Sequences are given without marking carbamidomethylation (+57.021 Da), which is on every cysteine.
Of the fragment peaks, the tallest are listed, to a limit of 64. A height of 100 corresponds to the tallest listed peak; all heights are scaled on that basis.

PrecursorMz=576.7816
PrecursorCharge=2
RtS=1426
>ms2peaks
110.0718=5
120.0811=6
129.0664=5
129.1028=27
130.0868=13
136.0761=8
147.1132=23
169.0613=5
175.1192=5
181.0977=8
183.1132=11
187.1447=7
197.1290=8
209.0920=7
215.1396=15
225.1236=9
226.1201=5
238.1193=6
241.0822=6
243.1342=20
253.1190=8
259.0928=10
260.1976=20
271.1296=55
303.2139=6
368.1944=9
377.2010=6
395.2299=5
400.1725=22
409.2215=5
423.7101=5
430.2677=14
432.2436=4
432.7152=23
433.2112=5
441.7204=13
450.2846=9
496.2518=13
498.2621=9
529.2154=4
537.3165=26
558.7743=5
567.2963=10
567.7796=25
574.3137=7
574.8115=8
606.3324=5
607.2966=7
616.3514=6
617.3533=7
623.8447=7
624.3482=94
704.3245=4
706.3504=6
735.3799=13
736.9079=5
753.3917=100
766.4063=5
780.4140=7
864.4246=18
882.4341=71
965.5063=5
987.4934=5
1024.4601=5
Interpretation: [+27.9949]-ELEESSFRK (prob. 0.90)
Modified residues: formylation on the N-terminus; Elemental formula: C49H77N13O19; Calculated monoisotopic mass: 1151.5459 Da; Backbone bonds with an ion: 8 of 8; Protein's organism: Homo sapiens; Measured neutral mass: 1151.549 Da; Order not fixed by the main ion series: none
Peak assignments: immonium F 120.0811; y(1)-H2O 129.1028; y(1)-NH3 130.0868; y(1) 147.1132; internal-EE-H2O 241.0822; a(2) 243.1342; b(2)-H2O 253.1190; internal-EE 259.0928; b(2) 271.1296; y(2) 303.2139; y(6)-H2O²⁺ 368.1944; y(6)²⁺ 377.2010; b(3) 400.1725; y(7)-H2O²⁺ 432.7152; y(7)-NH3²⁺ 433.2112; y(7)²⁺ 441.7204; y(3) 450.2846; y(8)²⁺ 498.2621; b(4) 529.2154; y(4) 537.3165; parent-H2O²⁺ 567.7796; y(5)-H2O 606.3324; y(5) 624.3482; y(6)-H2O 735.3799; y(6) 753.3917; y(7)-H2O 864.4246; y(7) 882.4341

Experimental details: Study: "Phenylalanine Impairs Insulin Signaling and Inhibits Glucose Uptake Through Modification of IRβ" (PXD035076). Sample source (organism): Homo sapiens. Sample conditions: strain: HepG2; material: cells; genotype: ectopic expression of FLAG-tagged insulin receptor; extract: anti-FLAG immunoprecipitation of insulin receptor, on-bead trypsin digest. Cleaved with trypsin. Instrument used: Orbitrap Fusion Lumos. Fragmentation used: HCD.